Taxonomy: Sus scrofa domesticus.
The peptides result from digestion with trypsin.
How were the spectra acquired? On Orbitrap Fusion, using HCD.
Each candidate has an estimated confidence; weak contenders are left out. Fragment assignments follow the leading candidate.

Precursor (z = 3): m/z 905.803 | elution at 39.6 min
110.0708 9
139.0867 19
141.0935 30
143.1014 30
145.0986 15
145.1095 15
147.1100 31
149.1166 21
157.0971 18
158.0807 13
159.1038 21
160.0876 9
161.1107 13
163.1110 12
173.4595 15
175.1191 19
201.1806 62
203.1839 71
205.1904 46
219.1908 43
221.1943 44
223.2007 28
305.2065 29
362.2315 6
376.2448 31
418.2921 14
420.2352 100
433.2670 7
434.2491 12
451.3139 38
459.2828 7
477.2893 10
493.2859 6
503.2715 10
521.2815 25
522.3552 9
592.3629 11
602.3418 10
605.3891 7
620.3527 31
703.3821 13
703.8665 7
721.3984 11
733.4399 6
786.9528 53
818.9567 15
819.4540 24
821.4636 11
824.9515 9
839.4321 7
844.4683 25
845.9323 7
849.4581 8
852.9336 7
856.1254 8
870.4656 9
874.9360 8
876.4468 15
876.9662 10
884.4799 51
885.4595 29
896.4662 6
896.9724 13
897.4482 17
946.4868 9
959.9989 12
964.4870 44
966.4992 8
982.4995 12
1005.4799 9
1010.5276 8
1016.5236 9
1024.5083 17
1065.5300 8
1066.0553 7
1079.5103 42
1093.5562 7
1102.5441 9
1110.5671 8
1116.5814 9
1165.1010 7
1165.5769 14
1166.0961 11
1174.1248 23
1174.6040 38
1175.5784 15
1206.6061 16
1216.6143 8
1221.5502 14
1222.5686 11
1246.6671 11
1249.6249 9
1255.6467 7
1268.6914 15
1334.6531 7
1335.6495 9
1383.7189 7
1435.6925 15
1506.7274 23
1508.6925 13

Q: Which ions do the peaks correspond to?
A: b1 (420.2352), y1 (451.3139), a2 (493.2859), b2-H2O (503.2715), b2 (521.2815), y2 (522.3552), a3 (592.3629), b3-H2O (602.3418), y3-CH4SO (605.3891), b3 (620.3527), b4-H2O (703.3821), b4 (721.3984), y12-CH4SO++ (786.9528), y12++ (818.9567), y12++ 13C (819.4540), a5 (821.4636), b5 (849.4581), b6-H2O (946.4868), b15++ (959.9989), b6 (964.4870), b7 (1079.5103), b9 (1249.6249)

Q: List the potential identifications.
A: [+304.2054]-DTVTQDN[+0.9840]GIRPSSLEQM[+15.9949]AK[+304.2054]
Conf.: 0.95

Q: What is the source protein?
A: Trifunctional enzyme subunit beta, mitochondrial (HADHB, A0A8D1ME30), residues 310 to 328.